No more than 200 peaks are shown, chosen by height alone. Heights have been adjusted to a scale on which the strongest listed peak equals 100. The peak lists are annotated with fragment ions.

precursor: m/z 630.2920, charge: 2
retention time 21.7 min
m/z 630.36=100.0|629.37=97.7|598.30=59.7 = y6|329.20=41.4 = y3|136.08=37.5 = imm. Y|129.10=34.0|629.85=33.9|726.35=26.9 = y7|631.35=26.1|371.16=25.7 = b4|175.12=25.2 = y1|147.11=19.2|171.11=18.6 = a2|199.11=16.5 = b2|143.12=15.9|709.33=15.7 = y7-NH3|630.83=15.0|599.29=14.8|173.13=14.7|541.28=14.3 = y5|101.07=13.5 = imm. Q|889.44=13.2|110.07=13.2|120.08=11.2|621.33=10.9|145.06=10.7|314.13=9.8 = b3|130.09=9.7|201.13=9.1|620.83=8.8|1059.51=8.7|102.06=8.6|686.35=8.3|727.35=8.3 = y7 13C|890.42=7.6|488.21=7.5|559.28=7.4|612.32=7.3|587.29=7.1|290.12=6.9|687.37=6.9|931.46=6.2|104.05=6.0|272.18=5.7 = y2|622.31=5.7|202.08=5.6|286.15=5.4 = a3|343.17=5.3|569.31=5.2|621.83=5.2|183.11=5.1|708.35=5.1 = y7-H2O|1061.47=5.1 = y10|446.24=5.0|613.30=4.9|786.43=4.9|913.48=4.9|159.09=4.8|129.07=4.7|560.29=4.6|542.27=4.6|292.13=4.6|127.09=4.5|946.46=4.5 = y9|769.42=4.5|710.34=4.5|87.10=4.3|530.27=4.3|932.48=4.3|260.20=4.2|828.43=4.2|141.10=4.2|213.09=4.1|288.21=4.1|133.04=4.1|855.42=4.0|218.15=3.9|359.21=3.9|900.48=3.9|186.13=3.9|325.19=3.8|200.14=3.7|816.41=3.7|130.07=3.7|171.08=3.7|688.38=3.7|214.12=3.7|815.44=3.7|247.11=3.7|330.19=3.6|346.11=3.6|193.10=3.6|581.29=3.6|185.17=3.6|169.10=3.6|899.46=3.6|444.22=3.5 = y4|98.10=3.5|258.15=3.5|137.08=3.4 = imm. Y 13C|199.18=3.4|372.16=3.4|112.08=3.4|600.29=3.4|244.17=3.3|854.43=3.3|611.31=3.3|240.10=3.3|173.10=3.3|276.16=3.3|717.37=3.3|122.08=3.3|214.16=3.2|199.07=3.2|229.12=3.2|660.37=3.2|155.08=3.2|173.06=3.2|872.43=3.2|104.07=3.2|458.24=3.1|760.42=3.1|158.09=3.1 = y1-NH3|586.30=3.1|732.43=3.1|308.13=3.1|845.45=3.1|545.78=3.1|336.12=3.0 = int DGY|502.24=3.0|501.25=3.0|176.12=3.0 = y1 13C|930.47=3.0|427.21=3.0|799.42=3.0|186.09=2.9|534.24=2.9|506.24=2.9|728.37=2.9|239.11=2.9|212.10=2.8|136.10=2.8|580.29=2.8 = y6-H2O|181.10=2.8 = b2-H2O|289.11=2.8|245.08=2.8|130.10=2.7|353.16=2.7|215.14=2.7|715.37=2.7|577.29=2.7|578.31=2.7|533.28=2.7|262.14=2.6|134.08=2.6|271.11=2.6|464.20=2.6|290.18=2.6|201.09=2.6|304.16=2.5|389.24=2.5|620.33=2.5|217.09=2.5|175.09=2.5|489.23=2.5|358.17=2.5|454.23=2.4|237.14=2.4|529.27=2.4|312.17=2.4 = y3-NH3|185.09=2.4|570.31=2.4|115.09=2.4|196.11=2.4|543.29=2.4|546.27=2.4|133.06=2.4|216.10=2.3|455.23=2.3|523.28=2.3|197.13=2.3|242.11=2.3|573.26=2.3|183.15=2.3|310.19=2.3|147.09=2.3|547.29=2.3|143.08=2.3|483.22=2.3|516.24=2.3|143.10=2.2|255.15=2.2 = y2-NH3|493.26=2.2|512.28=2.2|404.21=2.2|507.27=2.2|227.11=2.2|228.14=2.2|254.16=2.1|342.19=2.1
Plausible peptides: {"(+27.99)-GLDGYQGPDGPR": "90%"}
Calculated mass: 1258.5578 Da | Source protein: Collagen alpha-2(IV) chain (COL4A2, P08572) | Protein positions: 323-334 | Observed mass: 1258.569 Da

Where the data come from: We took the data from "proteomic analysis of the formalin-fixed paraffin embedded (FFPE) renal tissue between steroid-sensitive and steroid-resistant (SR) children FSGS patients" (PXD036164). Source species: Homo sapiens. The digest was prepared with trypsin. MS/MS on Q Exactive HF, fragmentation by HCD.